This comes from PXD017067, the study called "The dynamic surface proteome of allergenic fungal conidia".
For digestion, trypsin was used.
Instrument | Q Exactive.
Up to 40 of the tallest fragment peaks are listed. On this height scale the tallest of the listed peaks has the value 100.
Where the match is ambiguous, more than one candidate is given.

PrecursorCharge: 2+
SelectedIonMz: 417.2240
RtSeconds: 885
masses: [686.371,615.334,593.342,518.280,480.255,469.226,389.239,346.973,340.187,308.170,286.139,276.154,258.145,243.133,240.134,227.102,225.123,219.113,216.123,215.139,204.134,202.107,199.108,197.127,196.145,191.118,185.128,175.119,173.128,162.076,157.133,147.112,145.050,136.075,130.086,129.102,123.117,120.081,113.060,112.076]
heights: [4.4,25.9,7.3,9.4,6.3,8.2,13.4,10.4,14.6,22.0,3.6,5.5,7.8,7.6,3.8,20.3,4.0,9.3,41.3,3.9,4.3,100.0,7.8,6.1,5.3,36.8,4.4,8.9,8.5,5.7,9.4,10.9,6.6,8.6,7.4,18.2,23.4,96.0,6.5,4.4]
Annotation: Imm-F at 120.081; y1-H2O at 129.102; y1-NH3 at 130.086; y1 at 147.112; a2 at 191.118; internal-PE-CO at 199.108; internal-EL-CO at 215.139; b2 at 219.113; internal-EL-H2O at 225.123; internal-PE at 227.102; internal-EL at 243.133; y2-H2O at 258.145; y2 at 276.154; y5++ at 308.170; internal-PEL at 340.187; y3 at 389.239; internal-PELE at 469.226; y4 at 518.280; y5 at 615.334; y6 at 686.371
Putative peptide: FAPELEK
Est. probability: 0.99
Modifications: none; Molecular formula: C39H60N8O12; Monoisotopic mass: 832.4331 Da; Mass error: +0.5 ppm; Observed mass: 832.433 Da; Specificity: one end was not made by the enzyme; Residues whose order the peaks leave open: none